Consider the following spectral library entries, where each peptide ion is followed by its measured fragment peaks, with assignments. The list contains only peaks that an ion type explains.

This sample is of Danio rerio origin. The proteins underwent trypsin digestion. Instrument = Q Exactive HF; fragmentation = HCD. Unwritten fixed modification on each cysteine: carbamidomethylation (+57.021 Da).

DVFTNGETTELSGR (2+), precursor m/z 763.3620
187.108;78 = a2
215.102;93 = b2
221.128;27 = internal FT-CO
249.124;20 = internal FT
319.174;57 = y3
362.172;35 = b3
363.166;17 = internal FTN
432.257;37 = y4
561.297;37 = y5
647.799;39 = y12-NH3^2
656.300;19 = y12^2
662.348;27 = y6
892.437;26 = y8
949.458;90 = y9
1046.480;19 = y10-NH3
1063.504;100 = y10
1147.531;27 = y11-NH3
1164.544;67 = y11
1311.605;31 = y12
Probability correct: 99%

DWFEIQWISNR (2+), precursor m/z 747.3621
159.092;7 = imm W
175.119;13 = y1
242.149;4 = internal IQ
249.123;6 = internal FE-CO
274.119;66 = a2
277.118;38 = internal FE
284.104;23 = b2-H2O
289.162;10 = y2
302.114;100 = b2
359.170;5 = y3-NH3
376.194;54 = y3
390.204;5 = internal FEI
449.182;24 = b3
489.278;34 = y4
578.224;28 = b4
675.358;59 = y5
691.302;5 = b5
785.403;8 = y6-H2O
786.391;14 = y6-NH3
803.415;76 = y6
916.502;54 = y7
1005.451;4 = b7
1045.539;45 = y8
1192.610;48 = y9
Probability correct: 99%